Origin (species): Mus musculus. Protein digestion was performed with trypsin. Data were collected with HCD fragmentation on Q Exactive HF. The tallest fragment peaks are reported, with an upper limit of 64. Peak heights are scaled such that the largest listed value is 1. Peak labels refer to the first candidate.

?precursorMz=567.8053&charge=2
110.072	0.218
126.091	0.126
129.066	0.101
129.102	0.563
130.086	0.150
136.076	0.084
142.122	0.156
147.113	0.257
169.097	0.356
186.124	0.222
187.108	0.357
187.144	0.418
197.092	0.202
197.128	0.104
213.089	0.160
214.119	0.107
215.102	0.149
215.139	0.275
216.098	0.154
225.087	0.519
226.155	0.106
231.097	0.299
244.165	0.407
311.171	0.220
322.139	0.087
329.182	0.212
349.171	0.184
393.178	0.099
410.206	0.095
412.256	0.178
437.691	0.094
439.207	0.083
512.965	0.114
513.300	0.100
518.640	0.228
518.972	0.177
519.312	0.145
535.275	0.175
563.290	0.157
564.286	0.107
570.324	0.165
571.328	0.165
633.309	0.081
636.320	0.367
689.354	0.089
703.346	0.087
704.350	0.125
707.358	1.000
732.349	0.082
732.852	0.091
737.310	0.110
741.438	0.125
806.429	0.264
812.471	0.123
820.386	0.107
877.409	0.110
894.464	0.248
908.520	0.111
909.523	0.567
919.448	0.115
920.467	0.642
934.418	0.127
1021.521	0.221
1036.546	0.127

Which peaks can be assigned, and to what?
mz,ion
129.102,y1-H2O
130.086,y1-NH3
147.113,y1
187.144,a2
197.128,b2-H2O
215.139,b2
311.171,b3-H2O
329.182,b3
349.171,y3
535.275,y5
636.320,y6
689.354,y7-H2O
707.358,y7
806.429,y8
920.467,y9
1021.521,y10

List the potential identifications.
1) LTNVATSVSN(deam)K - 98%

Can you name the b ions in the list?
b2 and b3.